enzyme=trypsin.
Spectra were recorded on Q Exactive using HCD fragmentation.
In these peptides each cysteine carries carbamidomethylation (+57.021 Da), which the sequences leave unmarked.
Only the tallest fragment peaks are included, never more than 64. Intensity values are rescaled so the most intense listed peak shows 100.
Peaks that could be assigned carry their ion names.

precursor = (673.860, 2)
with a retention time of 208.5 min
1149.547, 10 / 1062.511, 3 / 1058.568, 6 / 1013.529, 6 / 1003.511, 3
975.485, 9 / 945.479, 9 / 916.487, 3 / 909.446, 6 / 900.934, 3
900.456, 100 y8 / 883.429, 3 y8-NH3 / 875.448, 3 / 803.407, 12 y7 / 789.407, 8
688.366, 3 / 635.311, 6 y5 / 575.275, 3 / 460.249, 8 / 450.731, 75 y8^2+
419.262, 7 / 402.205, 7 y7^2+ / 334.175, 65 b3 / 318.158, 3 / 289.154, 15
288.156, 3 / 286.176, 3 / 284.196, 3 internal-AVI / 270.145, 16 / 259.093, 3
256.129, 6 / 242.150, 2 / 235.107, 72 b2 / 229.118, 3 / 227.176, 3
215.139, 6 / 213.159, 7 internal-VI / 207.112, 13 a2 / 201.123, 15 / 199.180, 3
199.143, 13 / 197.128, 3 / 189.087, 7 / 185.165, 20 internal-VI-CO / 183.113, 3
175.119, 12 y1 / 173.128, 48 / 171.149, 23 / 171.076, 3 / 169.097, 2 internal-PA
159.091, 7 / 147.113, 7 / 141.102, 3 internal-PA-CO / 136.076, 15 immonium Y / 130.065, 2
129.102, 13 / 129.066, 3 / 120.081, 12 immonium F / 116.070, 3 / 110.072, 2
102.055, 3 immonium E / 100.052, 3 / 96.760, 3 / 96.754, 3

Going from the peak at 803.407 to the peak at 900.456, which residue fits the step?
Difference 97.049, in line with proline (P) (residue mass 97.053).

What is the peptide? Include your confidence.
YAVIPPAPEFSR - 0.99